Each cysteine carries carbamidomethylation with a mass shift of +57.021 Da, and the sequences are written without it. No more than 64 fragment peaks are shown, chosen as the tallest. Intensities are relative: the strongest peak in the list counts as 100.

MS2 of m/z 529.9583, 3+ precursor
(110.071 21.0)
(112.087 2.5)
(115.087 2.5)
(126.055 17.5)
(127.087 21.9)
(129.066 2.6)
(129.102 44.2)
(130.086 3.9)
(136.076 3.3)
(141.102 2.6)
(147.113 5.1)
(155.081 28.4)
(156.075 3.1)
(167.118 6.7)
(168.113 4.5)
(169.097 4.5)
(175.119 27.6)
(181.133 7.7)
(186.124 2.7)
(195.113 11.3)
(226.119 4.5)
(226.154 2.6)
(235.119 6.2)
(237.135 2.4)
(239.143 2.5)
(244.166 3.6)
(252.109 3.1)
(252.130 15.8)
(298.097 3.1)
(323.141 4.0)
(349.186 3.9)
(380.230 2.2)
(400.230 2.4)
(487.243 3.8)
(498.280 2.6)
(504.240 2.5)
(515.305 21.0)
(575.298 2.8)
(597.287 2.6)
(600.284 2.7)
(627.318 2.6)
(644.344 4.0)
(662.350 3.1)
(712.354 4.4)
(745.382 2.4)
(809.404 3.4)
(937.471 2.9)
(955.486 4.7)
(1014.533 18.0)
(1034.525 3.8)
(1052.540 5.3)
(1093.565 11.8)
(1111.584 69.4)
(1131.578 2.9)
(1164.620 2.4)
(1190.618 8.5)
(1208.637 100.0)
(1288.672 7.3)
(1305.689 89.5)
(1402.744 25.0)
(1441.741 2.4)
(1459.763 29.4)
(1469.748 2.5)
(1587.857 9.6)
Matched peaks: Imm-R-17 at 112.087, GP-28 internal at 127.087, GP internal at 155.081, PP-28 internal at 167.118, b2-18 at 168.113, b2-17 at 169.097, y1 at 175.119, b2 at 186.124, PP internal at 195.113, b5^2 at 239.143, GPPP internal at 349.186, b4 at 380.230, y4-17 at 498.280, y4 at 515.305, PPTATE internal at 597.287, y5-17 at 627.318, y5 at 644.344, y9 at 1014.533, y10-18 at 1093.565, y10 at 1111.584, y11-18 at 1190.618, y11 at 1208.637, y12-17 at 1288.672, y12 at 1305.689, y13 at 1402.744, y14-18 at 1441.741, y14 at 1459.763, parent at 1587.857
Possible identities:
#1 KGPPPPPTATEPSRR: 0.99
Mods: none
Molecular formula: C69H114N22O21
Calculated mass: 1586.8529 Da
Error: +0.1 ppm
Matched intensity: 71%
Bonds covered: 9 of 14
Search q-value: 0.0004
Observed mass: 1586.853 Da
Order not shown by the fragments: P7-T10, P12-R14

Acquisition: Species in the dataset: Spodoptera frugiperda and Trichoplusia ni. Recorded for this sample: strain: Sf21; material: cells; extract: tryptic peptides, high pH reversed-phase prefractionated; method: MaxQuant Andromeda peak list, HCD FTMS. Enzyme used for proteolysis: trypsin. These are deconvoluted peaks, so an ion of higher charge, the precursor included, can appear at its 1+ m/z.